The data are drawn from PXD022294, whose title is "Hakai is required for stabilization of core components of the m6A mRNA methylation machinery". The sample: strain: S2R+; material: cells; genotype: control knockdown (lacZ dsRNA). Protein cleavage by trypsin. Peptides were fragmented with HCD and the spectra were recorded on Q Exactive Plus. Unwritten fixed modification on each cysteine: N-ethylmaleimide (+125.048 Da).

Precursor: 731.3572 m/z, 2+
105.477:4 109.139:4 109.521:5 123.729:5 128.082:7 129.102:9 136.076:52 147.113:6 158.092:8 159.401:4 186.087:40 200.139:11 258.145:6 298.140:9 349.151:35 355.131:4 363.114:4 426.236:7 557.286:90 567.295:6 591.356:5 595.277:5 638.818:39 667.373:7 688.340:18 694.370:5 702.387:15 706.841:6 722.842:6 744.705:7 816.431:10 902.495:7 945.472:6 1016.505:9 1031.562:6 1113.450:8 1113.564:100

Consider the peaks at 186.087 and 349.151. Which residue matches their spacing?
Here the gap is 163.064, a match for tyrosine (Y) with its residue mass of 163.063.

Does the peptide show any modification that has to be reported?
No.

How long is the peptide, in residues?
Length: 13 residues.

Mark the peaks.
* 688.340 = y6
* 816.431 = y7 +K
* 945.472 = y8 +E
* 1016.505 = y9 +A
* 1113.564 = y10 +P
* 557.286 = y10²⁺
* 638.818 = y11²⁺ +Y
* 186.087 = b2 +NA
* 349.151 = b3 +Y
* 158.092 = a2
* 722.842 = precursor-NH3²⁺
* 258.145 = int. EK
* 298.140 = int. PAE
* 426.236 = int. PAEK
* 136.076 = imm(Y)

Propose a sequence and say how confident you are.
NAYPAEKDNVNAR
Probability correct: 99%

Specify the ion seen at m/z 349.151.
That peak, m/z 349.151, is b3: the first 3 residues (NAY), charge 1+.

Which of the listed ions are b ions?
b2 and b3.